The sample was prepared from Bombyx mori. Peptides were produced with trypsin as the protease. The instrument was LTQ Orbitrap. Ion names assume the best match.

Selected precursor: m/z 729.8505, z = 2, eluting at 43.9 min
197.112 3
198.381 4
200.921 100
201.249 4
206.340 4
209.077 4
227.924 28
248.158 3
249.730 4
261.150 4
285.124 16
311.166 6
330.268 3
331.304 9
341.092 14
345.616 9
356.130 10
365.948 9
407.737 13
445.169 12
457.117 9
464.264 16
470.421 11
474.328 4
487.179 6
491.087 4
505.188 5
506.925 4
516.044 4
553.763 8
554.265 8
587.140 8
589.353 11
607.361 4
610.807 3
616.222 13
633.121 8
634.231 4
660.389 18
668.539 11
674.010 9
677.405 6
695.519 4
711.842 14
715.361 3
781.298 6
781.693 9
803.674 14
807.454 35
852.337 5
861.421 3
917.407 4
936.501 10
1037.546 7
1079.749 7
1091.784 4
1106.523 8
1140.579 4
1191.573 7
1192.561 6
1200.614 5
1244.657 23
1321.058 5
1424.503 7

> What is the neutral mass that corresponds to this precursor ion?
First m/z − 1.00728, then × 2: 1457.686 Da.

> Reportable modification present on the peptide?
Modifications to report: none.

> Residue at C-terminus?
The residue is lysine (K).

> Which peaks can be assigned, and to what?
248.16 y2, 474.33 y4, 589.35 y5, 660.39 y6, 807.45 y7, 936.50 y8, 1037.55 y9, 1200.61 y10, 505.19 b4-H2O, 634.23 b5-H2O, 781.30 b6-H2O, 852.34 b7-H2O

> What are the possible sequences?
EEYTEFADLLTK
Estimated confidence: 0.99
Alternative assignments: -

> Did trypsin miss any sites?
Count: 0.

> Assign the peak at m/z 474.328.
The peak at m/z 474.328 is y4: the last 4 residues (LLTK), charge 1+.

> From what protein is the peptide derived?
Eukaryotic translation initiation factor 3 subunit J (Q0ZB73), residues 138 to 149.

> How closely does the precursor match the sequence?
Compared with the calculated m/z (729.8536), the error amounts to -4.2 ppm.